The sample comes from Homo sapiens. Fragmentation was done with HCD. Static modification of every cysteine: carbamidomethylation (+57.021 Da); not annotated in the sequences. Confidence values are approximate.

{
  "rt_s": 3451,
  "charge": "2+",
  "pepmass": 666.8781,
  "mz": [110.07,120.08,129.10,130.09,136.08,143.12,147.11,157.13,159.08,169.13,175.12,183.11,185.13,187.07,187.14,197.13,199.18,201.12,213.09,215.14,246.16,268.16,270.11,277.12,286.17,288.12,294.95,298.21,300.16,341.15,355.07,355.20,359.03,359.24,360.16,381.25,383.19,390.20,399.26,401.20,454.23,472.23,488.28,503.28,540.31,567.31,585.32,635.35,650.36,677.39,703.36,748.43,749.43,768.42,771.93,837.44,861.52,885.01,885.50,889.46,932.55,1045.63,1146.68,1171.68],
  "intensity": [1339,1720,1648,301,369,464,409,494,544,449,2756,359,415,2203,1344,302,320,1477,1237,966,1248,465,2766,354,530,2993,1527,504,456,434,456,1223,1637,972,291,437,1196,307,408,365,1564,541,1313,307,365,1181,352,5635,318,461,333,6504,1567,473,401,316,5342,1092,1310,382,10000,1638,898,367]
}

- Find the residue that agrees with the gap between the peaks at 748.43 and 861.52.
  It works out to 113.09, which fits leucine or isoleucine (L/I) (residue mass 113.08).

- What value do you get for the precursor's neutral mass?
  By the relation M = (m/z − 1.00728) × 2, M is 1331.742 Da.

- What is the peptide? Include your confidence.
  GETIALLFELAR - 0.99

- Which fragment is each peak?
  120.08 F immonium
157.13 int. IA-CO
159.08 a2+
175.12 y1+
185.13 int. IA
187.07 b2+
187.14 int. TI-CO
197.13 int. TI-H2O
215.14 int. TI
246.16 y2+
268.16 int. TIA-H2O
270.11 b3-H2O+
277.12 int. FE
286.17 int. TIA
288.12 b3+
298.21 int. IAL
359.24 y3+
383.19 b4-H2O+
390.20 int. LFE
399.26 int. TIAL
401.20 b4+
454.23 b5-H2O+
472.23 b5+
488.28 y4+
503.28 int. LLFE
567.31 b6-H2O+
585.32 b6+
635.35 y5+
748.43 y6+
861.52 y7+
932.55 y8+
1045.63 y9+
1146.68 y10+

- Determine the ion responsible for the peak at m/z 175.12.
  Peak m/z 175.12 -> y1+: the last residue (R), charge 1+.

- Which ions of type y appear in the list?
  y1, y2, y3, y4, y5, y6, y7, y8, y9 and y10.

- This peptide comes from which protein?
  Interferon-related developmental regulator 2 (IFRD2, Q12894), residues 281 to 292.